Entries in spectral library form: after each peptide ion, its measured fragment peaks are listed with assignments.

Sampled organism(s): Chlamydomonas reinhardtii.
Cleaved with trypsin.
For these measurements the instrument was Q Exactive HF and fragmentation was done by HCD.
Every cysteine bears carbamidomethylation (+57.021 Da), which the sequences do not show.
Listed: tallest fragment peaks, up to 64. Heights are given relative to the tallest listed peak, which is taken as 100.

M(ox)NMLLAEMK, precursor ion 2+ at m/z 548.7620
711.440|100%
239.095|93%
157.097|88%
201.124|88%
185.092|78%
136.076|64%
278.153|61% = y2
147.113|60% = y1
262.085|56% = b2
798.471|51%
129.102|49% = y1-H2O
249.160|48%
280.166|48%
101.071|44%
591.315|44% = y5
821.413|42%
298.176|40%
130.086|37% = y1-NH3
225.043|36%
478.231|36% = y4
614.386|35%
175.119|34%
739.466|30%
299.061|28%
183.149|28%
104.053|28% = imm. M
217.064|28%
704.400|27% = y6
393.124|26% = b3
147.101|26%
167.056|25%
110.072|24%
626.380|24%
229.118|23%
513.302|22%
120.081|21%
512.294|21%
357.175|21%
625.378|20%
692.370|19%
351.202|18%
211.144|17%
356.224|17%
295.103|16%
389.187|16% = y3-H2O
385.207|16%
367.198|16%
201.087|15%
185.128|15%
314.170|14% = int(LAE)
173.129|14%
245.059|14% = b2-NH3
369.121|14%
452.254|13%
221.085|13%
911.552|13%
329.127|13% = b3-CH4SO
621.331|13%
155.081|13%
583.344|13%
361.243|12%
867.519|12%
376.100|12% = b3-NH3
425.754|12%
Confidence: 90%

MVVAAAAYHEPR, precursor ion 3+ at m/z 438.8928
203.121|100% = a2
173.129|96%
129.103|95%
175.119|57% = y1
272.171|51% = y2
120.081|48%
136.076|44% = imm. Y
104.053|42% = imm. M
159.092|42%
185.165|34%
110.072|34% = imm. H
677.360|34%
158.100|31%
171.113|30%
143.118|28%
147.113|26%
315.203|24%
143.081|24%
538.273|21% = y4
701.329|21% = y5
843.404|20% = y7
214.118|20% = int(AAA)
231.116|17% = b2
115.087|17%
985.476|16% = y9
201.124|16%
772.375|16% = y6
219.150|15%
750.443|15%
169.096|15%
170.060|13%
720.396|13%
244.131|13%
130.066|12%
914.443|12% = b9
189.087|12%
333.193|12%
404.230|12%
458.228|12%
171.149|11%
603.380|11%
505.272|11%
129.094|11%
147.102|11%
345.176|11%
141.102|10%
130.086|10%
664.361|10%
132.081|10%
112.087|10% = imm. R-NH3
918.235|10%
188.071|10%
129.065|10%
422.210|9% = y7++
457.727|9% = b9++
480.251|9%
534.297|9%
773.365|9%
520.502|9%
636.661|9%
242.149|9% = int(VAA)
327.166|9%
199.144|8%
187.089|8%
Confidence: 99%

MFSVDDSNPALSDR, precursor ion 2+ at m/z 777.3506
251.121|100% = a2
1089.474|57% = y10
175.119|55% = y1
658.353|42% = y6
279.116|42% = b2
1284.685|39%
1275.574|39% = y12
356.146|38%
271.140|36%
200.103|35%
227.102|34%
348.139|34% = b3-H2O
859.423|33% = y8
914.527|33%
913.516|27%
104.053|25% = imm. M
120.081|25% = imm. F
366.148|25% = b3
234.144|25%
974.446|24% = y9
377.177|23% = y3
800.429|23%
341.146|22%
199.107|20%
999.505|19%
1188.553|19% = y11
998.506|19%
206.099|19%
303.177|18%
159.112|18%
254.113|18%
173.129|18%
455.214|18%
147.102|18%
642.842|15%
689.383|15%
155.081|15%
860.414|15%
226.119|14%
253.129|14%
802.455|14%
576.298|14%
171.149|13%
182.093|13%
1141.610|12%
442.195|12%
136.075|12%
596.296|12%
792.393|11%
101.071|11%
1035.487|11%
1059.554|11%
944.534|11%
1127.560|11%
769.402|11%
346.184|11%
1012.597|10%
1142.628|10%
201.123|10%
394.174|9%
412.182|9%
183.077|9%
672.379|9%
129.101|9%
Confidence: 99%